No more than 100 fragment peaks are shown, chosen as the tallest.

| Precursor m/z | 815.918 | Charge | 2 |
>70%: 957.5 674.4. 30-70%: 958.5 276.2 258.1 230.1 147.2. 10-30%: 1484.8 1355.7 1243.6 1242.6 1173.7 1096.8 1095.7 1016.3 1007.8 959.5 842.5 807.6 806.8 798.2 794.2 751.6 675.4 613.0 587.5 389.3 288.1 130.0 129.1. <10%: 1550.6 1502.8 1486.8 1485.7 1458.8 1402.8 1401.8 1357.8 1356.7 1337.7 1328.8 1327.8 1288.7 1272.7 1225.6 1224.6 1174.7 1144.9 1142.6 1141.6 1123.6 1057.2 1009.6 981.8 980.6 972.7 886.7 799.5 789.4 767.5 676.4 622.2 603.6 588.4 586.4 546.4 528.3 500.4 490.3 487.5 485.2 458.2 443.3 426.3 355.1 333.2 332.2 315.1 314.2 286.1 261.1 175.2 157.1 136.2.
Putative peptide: TQIDLRDDPSTIEK [99%]
Mods: none
Elemental formula: C68H115N19O27
Monoisotopic mass: 1629.8210 Da
Cleavages seen: 9 of 13
Protein match: Cell division control protein 42 homolog (CDC42, P60953)
Species: Homo sapiens
Precursor neutral mass: 1629.821 Da
Explained peaks: 129.1 y1-H2O; 147.2 y1; 230.1 b2; 258.1 y2-H2O; 276.2 y2; 389.3 y3; 458.2 b4; 490.3 y4; 587.5 y10^2+; 674.4 y6; 675.4 y6 13C; 789.4 y7; 806.8 precursor-H2O^2+; 842.5 b7; 957.5 b8; 958.5 b8 13C; 1123.6 b10-H2O; 1141.6 b10; 1173.7 y10; 1174.7 y10 13C; 1224.6 b11-H2O; 1242.6 b11; 1243.6 b11 13C; 1288.7 y11; 1327.8 a12; 1337.7 b12-H2O; 1355.7 b12; 1356.7 b12 13C; 1401.8 y12; 1402.8 y12 13C; 1484.8 b13; 1485.7 b13 13C

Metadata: This one is from Homo sapiens. GFP-Trap pull-down from transfected HEK cell lysates, on-bead trypsin/LysC digestion, C18 StageTip desalting; nanoLC C18 50 cm, 100 min gradient, Orbitrap Fusion with HCD and ion-trap MS/MS; Sequest HT/Proteome Discoverer search results (.msf). Digest: trypsin. Spectra were recorded on Orbitrap Fusion using HCD fragmentation. MS2 resolution: low (0.5 m/z tolerance).